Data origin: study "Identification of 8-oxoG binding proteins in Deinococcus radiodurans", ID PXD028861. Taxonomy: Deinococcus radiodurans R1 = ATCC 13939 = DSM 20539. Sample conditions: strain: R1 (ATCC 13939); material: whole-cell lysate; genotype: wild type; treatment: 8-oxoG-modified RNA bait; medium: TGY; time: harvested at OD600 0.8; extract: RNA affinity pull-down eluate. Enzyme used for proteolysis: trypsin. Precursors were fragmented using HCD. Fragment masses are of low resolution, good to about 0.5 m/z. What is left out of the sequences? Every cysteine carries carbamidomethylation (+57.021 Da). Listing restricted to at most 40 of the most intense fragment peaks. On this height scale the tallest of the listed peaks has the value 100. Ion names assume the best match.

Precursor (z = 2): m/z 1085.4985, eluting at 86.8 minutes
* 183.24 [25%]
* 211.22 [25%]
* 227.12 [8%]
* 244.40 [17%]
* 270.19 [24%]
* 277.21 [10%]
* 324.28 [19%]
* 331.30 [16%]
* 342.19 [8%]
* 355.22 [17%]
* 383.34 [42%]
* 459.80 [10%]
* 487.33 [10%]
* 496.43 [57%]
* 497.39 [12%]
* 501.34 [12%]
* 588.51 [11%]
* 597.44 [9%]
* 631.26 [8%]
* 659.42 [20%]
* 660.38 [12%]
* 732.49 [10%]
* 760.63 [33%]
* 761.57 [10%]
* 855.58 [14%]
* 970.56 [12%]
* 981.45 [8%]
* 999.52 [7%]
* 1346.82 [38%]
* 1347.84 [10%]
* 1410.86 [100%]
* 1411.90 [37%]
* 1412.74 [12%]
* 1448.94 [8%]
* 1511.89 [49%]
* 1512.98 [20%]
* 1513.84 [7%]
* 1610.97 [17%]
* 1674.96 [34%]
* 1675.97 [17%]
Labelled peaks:
227.12  y2-NH3
244.40  y2
270.19  b3
331.30  y3
355.22  a4
383.34  b4
496.43  b5
497.39  b5+i
659.42  b6
732.49  a7
760.63  b7
761.57  b7+i
855.58  y7
970.56  y8
999.52  y17²⁺
1410.86  y12
1411.90  y12+i
1511.89  y13
1512.98  y13+i
1674.96  y14
1675.97  y14+i
What it could be:
  GDPLLYTPDEVDYM[Oxidation]DVSPK (99%)
Mods: oxidation on M14 | Molecular formula: C96H144N20O35S | Bonds covered: 10 of 18 | Protein match: DNA-directed RNA polymerase subunit beta (rpoB, Q9RVV9) | Protein positions: 549-567 | Organism: Deinococcus radiodurans | Residues the ladder does not order: G1-D2, P8-V11, Y13-V16, P18-K19